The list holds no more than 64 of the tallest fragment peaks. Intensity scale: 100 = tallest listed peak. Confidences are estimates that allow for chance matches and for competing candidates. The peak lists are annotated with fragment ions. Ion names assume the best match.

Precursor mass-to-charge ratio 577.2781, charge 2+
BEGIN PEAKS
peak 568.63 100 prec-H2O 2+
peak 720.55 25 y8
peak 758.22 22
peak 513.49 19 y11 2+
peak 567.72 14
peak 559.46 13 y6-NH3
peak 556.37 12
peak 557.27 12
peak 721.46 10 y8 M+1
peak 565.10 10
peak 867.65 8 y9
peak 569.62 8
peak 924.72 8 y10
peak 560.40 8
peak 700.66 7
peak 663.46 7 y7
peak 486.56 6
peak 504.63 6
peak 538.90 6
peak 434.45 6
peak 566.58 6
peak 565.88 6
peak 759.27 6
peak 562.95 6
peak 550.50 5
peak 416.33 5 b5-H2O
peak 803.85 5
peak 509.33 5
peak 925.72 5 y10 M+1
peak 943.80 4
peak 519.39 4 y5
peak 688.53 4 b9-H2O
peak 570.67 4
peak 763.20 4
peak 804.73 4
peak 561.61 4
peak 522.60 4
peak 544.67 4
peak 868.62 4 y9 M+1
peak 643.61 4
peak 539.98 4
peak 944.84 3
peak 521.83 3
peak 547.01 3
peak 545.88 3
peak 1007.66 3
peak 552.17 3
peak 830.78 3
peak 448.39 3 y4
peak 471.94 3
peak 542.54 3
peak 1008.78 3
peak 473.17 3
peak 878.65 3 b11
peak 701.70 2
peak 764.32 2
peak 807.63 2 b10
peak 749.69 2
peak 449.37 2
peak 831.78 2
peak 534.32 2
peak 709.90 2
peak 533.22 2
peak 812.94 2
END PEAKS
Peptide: GATGFGSGATAEK
Match confidence: confident
Modified residues: none | Cleavages seen: 9 of 12 | Neutral mass: 1152.542 Da | Order not fixed by the main ion series: G1-A2, S7-G8, E12-K13

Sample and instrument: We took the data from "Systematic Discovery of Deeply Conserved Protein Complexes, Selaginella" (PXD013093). organism=Selaginella moellendorffii. Sample details: run type: fraction series; material: green tissue; extract: native protein extract, size exclusion chromatography; fraction: SEC fraction 23. enzyme=trypsin. The experiment used Orbitrap Fusion Lumos as its mass spectrometer. Low-resolution MS/MS; allow 0.5 m/z on fragment masses.